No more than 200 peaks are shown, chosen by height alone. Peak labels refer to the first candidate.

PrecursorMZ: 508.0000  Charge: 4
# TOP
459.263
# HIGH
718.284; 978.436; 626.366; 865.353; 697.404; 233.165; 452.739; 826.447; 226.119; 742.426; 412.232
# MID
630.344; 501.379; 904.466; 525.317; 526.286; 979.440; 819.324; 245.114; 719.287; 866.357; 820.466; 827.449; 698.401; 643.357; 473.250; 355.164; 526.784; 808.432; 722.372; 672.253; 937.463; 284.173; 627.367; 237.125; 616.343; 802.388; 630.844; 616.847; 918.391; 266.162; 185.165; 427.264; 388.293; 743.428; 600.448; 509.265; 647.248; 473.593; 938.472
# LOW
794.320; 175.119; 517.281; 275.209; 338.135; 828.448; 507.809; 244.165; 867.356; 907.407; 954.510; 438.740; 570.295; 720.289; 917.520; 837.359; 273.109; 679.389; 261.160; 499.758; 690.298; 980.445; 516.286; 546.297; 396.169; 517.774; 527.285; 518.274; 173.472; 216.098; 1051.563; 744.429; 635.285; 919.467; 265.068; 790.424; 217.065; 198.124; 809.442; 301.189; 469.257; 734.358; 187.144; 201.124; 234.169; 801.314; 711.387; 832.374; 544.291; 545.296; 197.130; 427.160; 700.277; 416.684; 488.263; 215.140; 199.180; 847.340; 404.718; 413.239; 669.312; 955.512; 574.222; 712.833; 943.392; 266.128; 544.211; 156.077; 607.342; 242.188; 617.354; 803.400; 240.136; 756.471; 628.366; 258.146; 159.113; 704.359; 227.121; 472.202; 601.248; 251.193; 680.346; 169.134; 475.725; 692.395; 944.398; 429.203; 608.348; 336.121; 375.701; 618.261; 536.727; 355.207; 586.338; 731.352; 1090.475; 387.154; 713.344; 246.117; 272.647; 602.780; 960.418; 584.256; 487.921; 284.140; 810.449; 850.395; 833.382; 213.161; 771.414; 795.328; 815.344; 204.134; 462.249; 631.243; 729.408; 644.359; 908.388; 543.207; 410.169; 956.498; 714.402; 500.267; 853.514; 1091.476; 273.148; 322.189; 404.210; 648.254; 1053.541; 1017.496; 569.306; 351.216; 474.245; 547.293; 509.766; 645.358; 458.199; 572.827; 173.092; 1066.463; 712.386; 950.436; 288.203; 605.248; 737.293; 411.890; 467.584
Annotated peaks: 226.119: internal GAP | 227.121: internal GAP isotope | 233.165: a2 | 234.169: a2 isotope | 261.160: b2 | 266.128: internal GAH | 266.162: y2-H2O | 284.173: y2 | 336.121: internal DYG | 355.164: internal PQE | 355.207: y3 | 404.718: y8-H2O 2+ | 412.232: y4 | 413.239: y4 isotope | 416.684: b7-H2O 2+ | 427.160: internal SSHD | 517.281: y10-H2O 2+ | 517.774: y10-NH3 2+ | 518.274: y10-NH3 2+ isotope | 525.317: y5 | 526.286: y10 2+ | 526.784: y10 2+ isotope | 527.285: y10 2+ 2nd isotope | 626.366: y6 | 627.367: y6 isotope | 628.366: y6 2nd isotope | 669.312: b6-H2O | 679.389: y7-H2O | 697.404: y7 | 698.401: y7 isotope | 808.432: y8-H2O | 809.442: y8-H2O isotope | 810.449: y8-H2O 2nd isotope | 826.447: y8 | 827.449: y8 isotope | 828.448: y8 2nd isotope | 832.374: b7-H2O | 833.382: b7-H2O isotope | 907.407: b8 | 954.510: y9 | 955.512: y9 isotope | 960.418: b9-H2O | 978.436: b9 | 979.440: b9 isotope | 980.445: b9 2nd isotope | 1051.563: y10
Possible identities:
- LFSSHDYGAPQEATLGAHK (secure, 99%)
PTMs: none | Chemical formula: C90H133N25O29 | Calculated mass: 2027.9701 Da | Intensity explained: 32% | Measured neutral mass: 2027.971 Da

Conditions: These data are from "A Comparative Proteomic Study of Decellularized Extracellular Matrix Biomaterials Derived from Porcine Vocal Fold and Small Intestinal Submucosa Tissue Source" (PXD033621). Species of origin: Sus scrofa. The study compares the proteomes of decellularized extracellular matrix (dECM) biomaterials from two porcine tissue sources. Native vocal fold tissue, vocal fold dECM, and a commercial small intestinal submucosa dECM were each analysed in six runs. Experimental condition: material: vocal fold; treatment: decellularized. The peptides result from digestion with trypsin. Analysis was carried out on Orbitrap Fusion.